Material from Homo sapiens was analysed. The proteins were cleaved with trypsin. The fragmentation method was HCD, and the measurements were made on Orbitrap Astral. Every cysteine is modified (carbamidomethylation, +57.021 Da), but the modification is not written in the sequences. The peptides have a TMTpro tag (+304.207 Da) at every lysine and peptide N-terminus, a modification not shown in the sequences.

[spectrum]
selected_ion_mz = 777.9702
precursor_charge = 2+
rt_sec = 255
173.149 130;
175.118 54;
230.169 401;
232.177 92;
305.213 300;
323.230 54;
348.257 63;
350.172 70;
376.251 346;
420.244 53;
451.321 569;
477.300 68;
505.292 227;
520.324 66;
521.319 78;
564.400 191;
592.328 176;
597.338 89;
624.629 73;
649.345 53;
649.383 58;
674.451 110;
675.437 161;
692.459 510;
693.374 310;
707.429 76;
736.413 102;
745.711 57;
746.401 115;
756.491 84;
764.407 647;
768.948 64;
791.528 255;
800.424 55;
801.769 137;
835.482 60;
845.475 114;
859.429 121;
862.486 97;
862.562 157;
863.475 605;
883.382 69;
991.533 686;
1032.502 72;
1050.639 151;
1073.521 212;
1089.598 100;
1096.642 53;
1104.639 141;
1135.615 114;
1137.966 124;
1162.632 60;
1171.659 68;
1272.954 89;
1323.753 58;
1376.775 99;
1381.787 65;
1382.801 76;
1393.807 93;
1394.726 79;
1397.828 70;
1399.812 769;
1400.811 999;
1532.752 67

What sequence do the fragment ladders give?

Precursor record: m/z 777.9702 | charge 2+ | neutral mass 1553.926 Da.

Start at 19.018 (water plus a proton) and follow the y series from the C-terminus:
y1 451.321: +432.303 = K(+304.21)
y2 564.400: +113.079 = L/I
y3 692.459: +128.059 = Q
y4 791.528: +99.069 = V
y5 862.562: +71.034 = A
y7 1050.639: +188.077 = tentatively G + M, or S + T, order unknown
Intact peptide (MH+) less the final y ion: 504.29 = tentatively A + E, after taking off the terminal +304.21, order unknown

With a proton (1.007) as the starting point, the b ladder from the N-terminus reads:
b1 376.251: +375.244 = A with the terminal +304.21
b2 505.292: +129.041 = E
b3 592.328: +87.036 = S
b4 693.374: +101.046 = T
b5 764.407: +71.033 = A
b6 863.475: +99.068 = V
b7 991.533: +128.058 = Q
From: last b ion; to: whole peptide (MH+ - H2O); difference: 545.39 = tentatively K(+304.21) + L/I, order unknown

AESTAVQLK matches; calculated mass 1553.927 Da. The masses do not tell L from I, so that choice is not read from the ladders.

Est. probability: 0.99
Interpreted peaks: b7 (991.533), b5 (764.407), b6 (863.475), y1 (451.321), y3 (692.459), b1 (376.251), b4 (693.374), intact tag (305.213), y4 (791.528), b2 (505.292), y2 (564.400), b3 (592.328), y3-NH3 (675.437), y5 (862.562), y7 (1050.639), b5-H2O (746.401), b6-H2O (845.475), y3-H2O (674.451), a5 (736.413), a2 (477.300), a1 (348.257), a6 (835.482)